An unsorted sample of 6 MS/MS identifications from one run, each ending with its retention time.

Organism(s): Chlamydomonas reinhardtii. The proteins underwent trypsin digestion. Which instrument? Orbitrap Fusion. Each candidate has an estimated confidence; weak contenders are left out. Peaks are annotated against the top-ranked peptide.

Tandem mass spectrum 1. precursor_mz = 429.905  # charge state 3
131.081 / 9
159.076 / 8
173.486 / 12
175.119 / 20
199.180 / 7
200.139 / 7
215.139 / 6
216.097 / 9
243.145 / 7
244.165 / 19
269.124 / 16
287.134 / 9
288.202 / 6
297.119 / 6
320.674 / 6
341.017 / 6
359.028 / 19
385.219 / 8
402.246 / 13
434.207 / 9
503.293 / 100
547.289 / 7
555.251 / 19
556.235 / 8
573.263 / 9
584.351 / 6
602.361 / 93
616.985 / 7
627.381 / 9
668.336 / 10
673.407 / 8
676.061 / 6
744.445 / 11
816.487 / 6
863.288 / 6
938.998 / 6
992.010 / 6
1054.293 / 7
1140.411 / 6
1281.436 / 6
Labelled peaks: [(175.119, "y1"), (288.202, "y2"), (402.246, "y3"), (503.293, "y4"), (602.361, "y5"), (816.487, "y7"), (159.076, "b2"), (287.134, "b3"), (573.263, "b6"), (385.219, "y3-NH3"), (243.145, "y4-H2O 2+"), (584.351, "y5-H2O"), (269.124, "b3-H2O"), (555.251, "b6-H2O"), (556.235, "b6-NH3"), (668.336, "b7-H2O"), (131.081, "a2"), (215.139, "internal-TL"), (216.097, "internal-NT")]
Top candidate: GTQANTLVTNIR - high
Eluted at 57.3 min

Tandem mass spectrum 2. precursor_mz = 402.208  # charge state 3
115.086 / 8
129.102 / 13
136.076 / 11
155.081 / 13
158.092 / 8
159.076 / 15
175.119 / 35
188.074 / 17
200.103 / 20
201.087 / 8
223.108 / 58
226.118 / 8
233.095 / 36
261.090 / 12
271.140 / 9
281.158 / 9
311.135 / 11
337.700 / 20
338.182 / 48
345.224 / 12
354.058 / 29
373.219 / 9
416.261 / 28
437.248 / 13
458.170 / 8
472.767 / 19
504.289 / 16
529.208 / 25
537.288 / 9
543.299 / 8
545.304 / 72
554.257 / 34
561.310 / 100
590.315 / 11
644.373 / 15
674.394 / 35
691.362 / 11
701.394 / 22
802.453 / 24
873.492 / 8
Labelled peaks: [(175.119, "y1"), (504.289, "y4"), (561.310, "y5"), (281.158, "y5 2+"), (674.394, "y6"), (337.700, "y6 2+"), (373.219, "y7 2+"), (802.453, "y8"), (873.492, "y9"), (437.248, "y9 2+"), (472.767, "y10 2+"), (537.288, "y11 2+"), (261.090, "b2"), (158.092, "y1-NH3"), (543.299, "y5-H2O"), (233.095, "a2"), (200.103, "internal-AAG"), (201.087, "internal-EA"), (271.140, "internal-AAGA")]
Top candidate: MEAAGALGSNKR - high
Likely interfering peptide: TGVEAAVR [z=2] - b2 159.076, y3 345.224, y4 416.261, y5 545.304, y6 644.373, y7 701.394
Eluted at 26.8 min

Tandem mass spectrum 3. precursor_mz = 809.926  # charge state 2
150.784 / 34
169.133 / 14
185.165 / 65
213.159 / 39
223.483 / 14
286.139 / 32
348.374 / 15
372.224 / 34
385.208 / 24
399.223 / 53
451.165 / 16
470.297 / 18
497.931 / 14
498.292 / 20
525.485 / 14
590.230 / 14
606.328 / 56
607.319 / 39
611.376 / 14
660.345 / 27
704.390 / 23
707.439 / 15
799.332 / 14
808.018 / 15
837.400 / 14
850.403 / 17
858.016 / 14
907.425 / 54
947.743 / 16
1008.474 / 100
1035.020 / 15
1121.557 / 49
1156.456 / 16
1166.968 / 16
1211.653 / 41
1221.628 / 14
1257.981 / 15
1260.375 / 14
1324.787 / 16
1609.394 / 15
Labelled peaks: [(607.319, "y5"), (850.403, "y7"), (907.425, "y8"), (1008.474, "y9"), (1121.557, "y10"), (213.159, "b2"), (399.223, "b4"), (498.292, "b5"), (611.376, "b6"), (185.165, "a2"), (470.297, "a5"), (286.139, "internal-VAD"), (385.208, "internal-VADV")]
Top candidate: IVADVITGNEPSTFR - high
Eluted at 79.2 min

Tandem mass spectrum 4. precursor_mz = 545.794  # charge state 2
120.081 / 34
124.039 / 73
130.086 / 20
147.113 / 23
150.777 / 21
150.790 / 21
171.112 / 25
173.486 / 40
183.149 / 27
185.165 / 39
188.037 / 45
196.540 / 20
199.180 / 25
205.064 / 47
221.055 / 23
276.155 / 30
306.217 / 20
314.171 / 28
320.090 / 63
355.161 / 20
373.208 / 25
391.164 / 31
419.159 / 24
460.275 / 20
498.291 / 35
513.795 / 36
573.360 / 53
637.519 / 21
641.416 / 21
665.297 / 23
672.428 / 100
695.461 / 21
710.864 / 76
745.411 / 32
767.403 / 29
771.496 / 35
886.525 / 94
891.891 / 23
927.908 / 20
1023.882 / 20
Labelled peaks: [(147.113, "y1"), (276.155, "y2"), (460.275, "y4"), (573.360, "y5"), (672.428, "y6"), (771.496, "y7"), (886.525, "y8"), (205.064, "b2"), (320.090, "b3"), (419.159, "b4"), (130.086, "y1-NH3"), (355.161, "b4-CH4SO"), (391.164, "a4"), (513.795, "precursor-CH4SO 2+"), (314.171, "internal-DVV")]
Top candidate: GM[Oxidation]DVVLAIEK - high
Eluted at 67.7 min

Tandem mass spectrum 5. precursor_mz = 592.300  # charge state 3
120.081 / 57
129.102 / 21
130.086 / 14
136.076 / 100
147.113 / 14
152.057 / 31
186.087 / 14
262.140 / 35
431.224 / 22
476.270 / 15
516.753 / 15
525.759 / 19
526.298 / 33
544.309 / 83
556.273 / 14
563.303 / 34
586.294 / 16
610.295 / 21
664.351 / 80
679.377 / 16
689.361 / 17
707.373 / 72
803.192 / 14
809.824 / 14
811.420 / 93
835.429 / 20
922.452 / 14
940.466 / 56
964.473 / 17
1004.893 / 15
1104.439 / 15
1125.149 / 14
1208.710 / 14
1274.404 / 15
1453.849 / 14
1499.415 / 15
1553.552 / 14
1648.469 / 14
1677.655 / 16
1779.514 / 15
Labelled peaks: [(147.113, "y1"), (262.140, "y2"), (476.270, "y4"), (563.303, "y5"), (664.351, "y6"), (811.420, "y7"), (940.466, "y8"), (431.224, "b4"), (544.309, "b5"), (707.373, "b6"), (835.429, "b7"), (964.473, "b8"), (556.273, "b9 2+"), (129.102, "y1-H2O"), (130.086, "y1-NH3"), (922.452, "y8-H2O"), (525.759, "y9-H2O 2+"), (526.298, "b5-H2O"), (689.361, "b6-H2O"), (679.377, "a6"), (586.294, "precursor-H2O 3+"), (120.081, "F immonium"), (136.076, "Y immonium")]
Top candidate: KSQSLYQEFTSTLDK - high
Eluted at 94.1 min

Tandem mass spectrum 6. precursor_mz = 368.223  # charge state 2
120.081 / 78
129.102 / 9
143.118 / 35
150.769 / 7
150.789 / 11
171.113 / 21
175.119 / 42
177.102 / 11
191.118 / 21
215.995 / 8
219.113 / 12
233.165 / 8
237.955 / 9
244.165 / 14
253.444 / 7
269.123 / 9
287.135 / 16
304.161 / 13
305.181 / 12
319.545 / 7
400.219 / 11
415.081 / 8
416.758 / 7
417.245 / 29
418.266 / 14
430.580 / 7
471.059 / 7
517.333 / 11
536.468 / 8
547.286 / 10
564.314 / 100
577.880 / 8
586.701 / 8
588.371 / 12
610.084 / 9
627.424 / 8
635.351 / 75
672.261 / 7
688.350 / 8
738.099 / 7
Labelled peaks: [(305.181, "y3"), (418.266, "y4"), (517.333, "y5"), (588.371, "y6"), (219.113, "b2"), (129.102, "y1-H2O"), (191.118, "a2"), (120.081, "F immonium")]
Top candidate: FAVLGTK - high
Eluted at 56.0 min